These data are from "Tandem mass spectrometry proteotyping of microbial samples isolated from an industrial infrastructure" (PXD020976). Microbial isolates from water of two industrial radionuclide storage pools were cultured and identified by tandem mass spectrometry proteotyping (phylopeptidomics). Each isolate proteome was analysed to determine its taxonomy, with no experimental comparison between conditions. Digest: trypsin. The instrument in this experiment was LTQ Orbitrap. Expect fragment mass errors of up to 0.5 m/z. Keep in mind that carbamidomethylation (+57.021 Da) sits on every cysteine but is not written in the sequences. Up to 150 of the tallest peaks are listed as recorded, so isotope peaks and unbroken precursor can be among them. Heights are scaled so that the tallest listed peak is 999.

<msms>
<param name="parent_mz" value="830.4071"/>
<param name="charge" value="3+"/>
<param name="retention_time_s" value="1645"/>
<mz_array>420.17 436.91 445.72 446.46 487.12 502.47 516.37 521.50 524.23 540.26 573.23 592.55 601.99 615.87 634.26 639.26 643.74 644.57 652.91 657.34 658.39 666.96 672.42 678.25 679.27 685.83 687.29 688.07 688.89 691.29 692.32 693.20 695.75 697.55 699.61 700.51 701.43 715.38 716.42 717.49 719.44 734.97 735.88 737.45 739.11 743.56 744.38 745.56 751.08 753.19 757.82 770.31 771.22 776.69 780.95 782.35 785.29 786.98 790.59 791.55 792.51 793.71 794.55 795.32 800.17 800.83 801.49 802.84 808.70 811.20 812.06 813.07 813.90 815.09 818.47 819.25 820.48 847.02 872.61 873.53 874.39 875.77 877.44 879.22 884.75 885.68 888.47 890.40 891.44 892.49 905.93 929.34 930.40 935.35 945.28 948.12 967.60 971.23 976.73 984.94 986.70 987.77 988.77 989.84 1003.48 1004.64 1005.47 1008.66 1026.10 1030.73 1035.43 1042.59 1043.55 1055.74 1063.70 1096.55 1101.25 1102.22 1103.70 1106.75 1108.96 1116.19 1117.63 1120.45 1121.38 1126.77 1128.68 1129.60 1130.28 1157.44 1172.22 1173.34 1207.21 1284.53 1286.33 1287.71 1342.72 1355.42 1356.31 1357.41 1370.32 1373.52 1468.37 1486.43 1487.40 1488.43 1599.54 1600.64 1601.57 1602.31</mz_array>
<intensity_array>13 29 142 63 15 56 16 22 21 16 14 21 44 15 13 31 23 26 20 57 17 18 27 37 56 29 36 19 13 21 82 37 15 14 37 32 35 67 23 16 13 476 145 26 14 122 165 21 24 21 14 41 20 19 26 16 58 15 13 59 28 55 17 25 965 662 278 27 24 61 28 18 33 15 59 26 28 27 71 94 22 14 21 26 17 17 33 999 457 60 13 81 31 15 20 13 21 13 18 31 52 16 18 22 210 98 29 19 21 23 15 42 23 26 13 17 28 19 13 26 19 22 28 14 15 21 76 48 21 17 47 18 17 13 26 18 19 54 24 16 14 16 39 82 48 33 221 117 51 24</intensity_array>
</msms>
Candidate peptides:
#1 VCQDVLDVLDESLIPNSATGESK (confident, 99%)
Theoretical neutral mass: 2488.2003 Da; Precursor error: -0.3 ppm; Protein match: 14-3-3 protein (LEL_03517, A0A168J5J4); Residues: 143-165; Stretches of unproven order: V1-V8, L9-L13, P15-N16, S17-K23
Interpreted peaks: 445.72 y9++ | 679.27 y7 | 734.97 b13-H2O++ | 743.56 b13++ | 780.95 y15++ | 800.17 b14++ | 873.53 y9-NH3 | 874.39 y9-NH3 isotope | 890.40 y9 | 891.44 y9 isotope | 929.34 b8 | 930.40 b8 isotope | 1003.48 y10 | 1004.64 y10 isotope | 1486.43 b13 | 1487.40 b13 isotope | 1599.54 b14 | 1600.64 b14 isotope